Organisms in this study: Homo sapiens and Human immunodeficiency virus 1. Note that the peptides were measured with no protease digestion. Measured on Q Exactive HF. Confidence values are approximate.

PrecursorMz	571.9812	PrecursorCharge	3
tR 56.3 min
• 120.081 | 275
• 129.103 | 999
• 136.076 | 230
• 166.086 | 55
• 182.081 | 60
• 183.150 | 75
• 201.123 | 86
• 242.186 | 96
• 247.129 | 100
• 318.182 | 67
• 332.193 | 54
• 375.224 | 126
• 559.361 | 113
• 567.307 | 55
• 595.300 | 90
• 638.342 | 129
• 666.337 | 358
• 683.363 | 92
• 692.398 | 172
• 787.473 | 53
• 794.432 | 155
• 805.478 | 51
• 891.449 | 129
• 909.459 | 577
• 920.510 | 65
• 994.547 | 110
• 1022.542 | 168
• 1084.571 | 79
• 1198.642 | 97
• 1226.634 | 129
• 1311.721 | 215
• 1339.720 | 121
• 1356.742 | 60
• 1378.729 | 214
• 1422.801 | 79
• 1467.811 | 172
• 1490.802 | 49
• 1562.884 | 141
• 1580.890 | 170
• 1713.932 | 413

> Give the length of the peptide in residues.
14 amino acid residues.

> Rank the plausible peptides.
{"FRQYAKDIGFIKLD": "confident, 99%"}

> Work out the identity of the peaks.
120.08  F immonium
136.08  Y immonium
242.19  int IK
247.13  y(2)
318.18  int IGF
375.22  y(3)
567.31  a(4)
595.30  b(4)
638.34  a(5)
666.34  b(5)
692.40  y(6)
787.47  y(7)-H2O
794.43  b(6)
805.48  y(7)
891.45  b(7)-H2O
909.46  b(7)
920.51  y(8)
994.55  a(8)
1022.54  b(8)
1198.64  a(10)
1226.63  b(10)
1311.72  a(11)
1339.72  b(11)
1467.81  b(12)
1562.88  b(13)-H2O
1580.89  b(13)
1713.93  parent

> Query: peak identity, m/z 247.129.
Assignment for m/z 247.129: y(2), i.e. the last 2 residues (LD), charge 1+.